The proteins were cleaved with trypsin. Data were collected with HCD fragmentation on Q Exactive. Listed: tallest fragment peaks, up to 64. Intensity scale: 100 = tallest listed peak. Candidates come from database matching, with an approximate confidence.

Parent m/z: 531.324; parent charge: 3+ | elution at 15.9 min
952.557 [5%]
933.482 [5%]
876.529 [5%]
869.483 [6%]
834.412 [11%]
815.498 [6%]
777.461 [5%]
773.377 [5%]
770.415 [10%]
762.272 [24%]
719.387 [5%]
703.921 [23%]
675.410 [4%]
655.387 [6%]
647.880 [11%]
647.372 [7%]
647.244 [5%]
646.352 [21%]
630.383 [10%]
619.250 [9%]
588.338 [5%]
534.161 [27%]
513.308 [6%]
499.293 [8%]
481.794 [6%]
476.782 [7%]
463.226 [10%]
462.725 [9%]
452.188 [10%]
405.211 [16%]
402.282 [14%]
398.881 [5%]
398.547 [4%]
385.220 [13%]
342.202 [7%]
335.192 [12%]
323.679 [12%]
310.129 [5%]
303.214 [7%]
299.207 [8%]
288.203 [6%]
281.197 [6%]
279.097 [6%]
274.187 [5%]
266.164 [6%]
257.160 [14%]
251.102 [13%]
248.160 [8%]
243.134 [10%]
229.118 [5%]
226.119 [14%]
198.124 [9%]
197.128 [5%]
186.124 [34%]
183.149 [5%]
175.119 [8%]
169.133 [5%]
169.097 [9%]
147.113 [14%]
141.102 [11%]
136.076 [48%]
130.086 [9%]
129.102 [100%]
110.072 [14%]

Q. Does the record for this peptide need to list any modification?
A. Yes. On the peptide: carbamidomethylation on K8.

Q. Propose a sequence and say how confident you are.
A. GKIEVIHK(cam)VPVSTK
Chance of being right: 90%

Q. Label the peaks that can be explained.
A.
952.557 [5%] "y(8)"
933.482 [5%] "none"
876.529 [5%] "none"
869.483 [6%] "none"
834.412 [11%] "none"
815.498 [6%] "y(7)"
777.461 [5%] "b(7)"
773.377 [5%] "none"
770.415 [10%] "none"
762.272 [24%] "none"
719.387 [5%] "none"
703.921 [23%] "y(12)^2+"
675.410 [4%] "none"
655.387 [6%] "none"
647.880 [11%] "none"
647.372 [7%] "none"
647.244 [5%] "none"
646.352 [21%] "none"
630.383 [10%] "y(6)"
619.250 [9%] "none"
588.338 [5%] "none"
534.161 [27%] "none"
513.308 [6%] "none"
499.293 [8%] "none"
481.794 [6%] "b(8)^2+"
476.782 [7%] "y(8)^2+"
463.226 [10%] "none"
462.725 [9%] "none"
452.188 [10%] "none"
405.211 [16%] "none"
402.282 [14%] "none"
398.881 [5%] "none"
398.547 [4%] "none"
385.220 [13%] "none"
342.202 [7%] "internal IEV"
335.192 [12%] "y(3)"
323.679 [12%] "none"
310.129 [5%] "none"
303.214 [7%] "none"
299.207 [8%] "b(3)"
288.203 [6%] "none"
281.197 [6%] "b(3)-18"
279.097 [6%] "none"
274.187 [5%] "none"
266.164 [6%] "none"
257.160 [14%] "none"
251.102 [13%] "none"
248.160 [8%] "y(2)"
243.134 [10%] "none"
229.118 [5%] "none"
226.119 [14%] "none"
198.124 [9%] "none"
197.128 [5%] "none"
186.124 [34%] "b(2)"
183.149 [5%] "none"
175.119 [8%] "none"
169.133 [5%] "none"
169.097 [9%] "b(2)-17"
147.113 [14%] "y(1)"
141.102 [11%] "b(3)-18^2+"
136.076 [48%] "none"
130.086 [9%] "y(1)-17"
129.102 [100%] "y(1)-18"
110.072 [14%] "H immonium"

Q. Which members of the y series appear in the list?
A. y1, y2, y3, y6, y7, y8 and y12.

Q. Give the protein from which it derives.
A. Malic protein NAD-binding protein (Cthe_0344, A3DCA3, Acetivibrio thermocellus), residues 16 to 29.